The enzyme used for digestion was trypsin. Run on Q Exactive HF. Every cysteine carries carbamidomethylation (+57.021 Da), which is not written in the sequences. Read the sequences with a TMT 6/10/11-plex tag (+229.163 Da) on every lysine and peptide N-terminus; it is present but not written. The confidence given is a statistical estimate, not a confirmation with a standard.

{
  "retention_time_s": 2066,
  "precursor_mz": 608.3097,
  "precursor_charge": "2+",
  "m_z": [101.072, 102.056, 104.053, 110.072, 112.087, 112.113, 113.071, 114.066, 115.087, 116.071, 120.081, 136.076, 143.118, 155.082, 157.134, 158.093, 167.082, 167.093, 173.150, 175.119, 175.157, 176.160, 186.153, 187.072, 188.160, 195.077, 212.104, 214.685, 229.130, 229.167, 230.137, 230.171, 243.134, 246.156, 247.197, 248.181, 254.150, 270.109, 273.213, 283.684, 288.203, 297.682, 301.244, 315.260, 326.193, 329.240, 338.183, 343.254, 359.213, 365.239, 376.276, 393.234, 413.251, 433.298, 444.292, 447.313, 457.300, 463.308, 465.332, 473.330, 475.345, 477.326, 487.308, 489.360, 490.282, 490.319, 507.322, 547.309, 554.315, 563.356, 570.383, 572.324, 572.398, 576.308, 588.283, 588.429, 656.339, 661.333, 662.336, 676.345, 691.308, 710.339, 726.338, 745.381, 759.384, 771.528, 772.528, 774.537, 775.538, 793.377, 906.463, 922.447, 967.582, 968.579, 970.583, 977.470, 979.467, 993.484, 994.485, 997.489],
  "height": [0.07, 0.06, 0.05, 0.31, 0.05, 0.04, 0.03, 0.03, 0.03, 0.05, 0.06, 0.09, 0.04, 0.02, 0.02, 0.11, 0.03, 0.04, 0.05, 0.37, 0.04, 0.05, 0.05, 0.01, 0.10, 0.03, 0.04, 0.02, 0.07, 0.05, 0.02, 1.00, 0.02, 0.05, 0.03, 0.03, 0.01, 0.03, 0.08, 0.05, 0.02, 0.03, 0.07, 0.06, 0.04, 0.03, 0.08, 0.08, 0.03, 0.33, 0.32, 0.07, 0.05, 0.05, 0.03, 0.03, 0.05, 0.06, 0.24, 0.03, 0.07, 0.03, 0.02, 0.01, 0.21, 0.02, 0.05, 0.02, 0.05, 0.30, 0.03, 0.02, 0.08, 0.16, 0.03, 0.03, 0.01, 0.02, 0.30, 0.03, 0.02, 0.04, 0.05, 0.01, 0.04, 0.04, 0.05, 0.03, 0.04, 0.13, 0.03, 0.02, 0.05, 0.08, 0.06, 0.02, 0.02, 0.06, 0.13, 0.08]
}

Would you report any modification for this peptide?
Yes, the peptide is modified: oxidation on M2.

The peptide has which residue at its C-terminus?
Arginine [R].

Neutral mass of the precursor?
1214.605 Da, calculated as (m/z − 1.00728) × 2.

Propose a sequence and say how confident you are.
  YM(+15.99)ADMIAR (confidence 0.98)

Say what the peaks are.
[(104.05, "M immonium"), (112.09, "R-17 immonium"), (136.08, "Y immonium"), (158.09, "y1-17"), (175.12, "y1"), (229.13, "y2-17"), (230.17, "whole tag"), (246.16, "y2"), (365.24, "a1"), (393.23, "b1"), (490.28, "y4"), (547.31, "b3-64"), (576.31, "prec-64^2+"), (588.28, "y5-17"), (662.34, "b4-64"), (676.35, "y6"), (726.34, "b4"), (759.38, "y7-64"), (793.38, "b5-64"), (906.46, "b6-64")]

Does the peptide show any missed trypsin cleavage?
Zero.